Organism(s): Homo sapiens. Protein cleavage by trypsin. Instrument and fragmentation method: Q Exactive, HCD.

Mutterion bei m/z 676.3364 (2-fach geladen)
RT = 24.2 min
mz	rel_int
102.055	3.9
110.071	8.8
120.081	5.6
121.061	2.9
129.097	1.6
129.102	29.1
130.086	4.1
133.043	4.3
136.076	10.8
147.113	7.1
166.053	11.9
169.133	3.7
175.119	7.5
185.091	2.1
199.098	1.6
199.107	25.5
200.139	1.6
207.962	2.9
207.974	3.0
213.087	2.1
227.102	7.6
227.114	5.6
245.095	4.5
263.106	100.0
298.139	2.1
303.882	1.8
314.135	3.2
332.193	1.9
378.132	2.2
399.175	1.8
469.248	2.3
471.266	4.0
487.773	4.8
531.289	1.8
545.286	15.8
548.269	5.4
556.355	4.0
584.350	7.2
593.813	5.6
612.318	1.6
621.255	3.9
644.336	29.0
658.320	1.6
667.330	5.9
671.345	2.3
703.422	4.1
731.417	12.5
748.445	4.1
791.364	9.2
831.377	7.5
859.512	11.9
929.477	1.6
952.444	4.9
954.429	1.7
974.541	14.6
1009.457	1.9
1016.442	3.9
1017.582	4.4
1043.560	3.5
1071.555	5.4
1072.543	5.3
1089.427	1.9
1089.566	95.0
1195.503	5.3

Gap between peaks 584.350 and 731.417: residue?
Spacing 147.067 -> phenylalanine (F), residue mass 147.068.

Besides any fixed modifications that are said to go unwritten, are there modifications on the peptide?
Yes, report oxidation on M11.

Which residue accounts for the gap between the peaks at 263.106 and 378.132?
The separation is 115.026, consistent with aspartate (D) at residue mass 115.027.

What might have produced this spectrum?
SRVQLFKDDPM(+15.99) - near certain

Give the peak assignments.
166.053  y1
263.106  y2
378.132  y3
621.255  y5
1009.457  y8
471.266  b4
584.350  b5
731.417  b6
859.512  b7
974.541  b8
487.773  b8++
1089.566  b9
545.286  b9++
593.813  b10++
102.055  y1-CH4SO
199.107  y2-CH4SO
245.095  y2-H2O
314.135  y3-CH4SO
227.114  b2-NH3
1071.555  b9-H2O
1072.543  b9-NH3
556.355  a5
703.422  a6
644.336  precursor-CH4SO++
667.330  precursor-H2O++
185.091  internal DP-CO
213.087  internal DP
120.081  imm. F

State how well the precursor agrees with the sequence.
The computed m/z is 676.3374; the error is therefore -1.4 ppm.

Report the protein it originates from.
Deoxynucleoside triphosphate triphosphohydrolase SAMHD1 (SAMHD1, Q9Y3Z3), residues 616 to 626.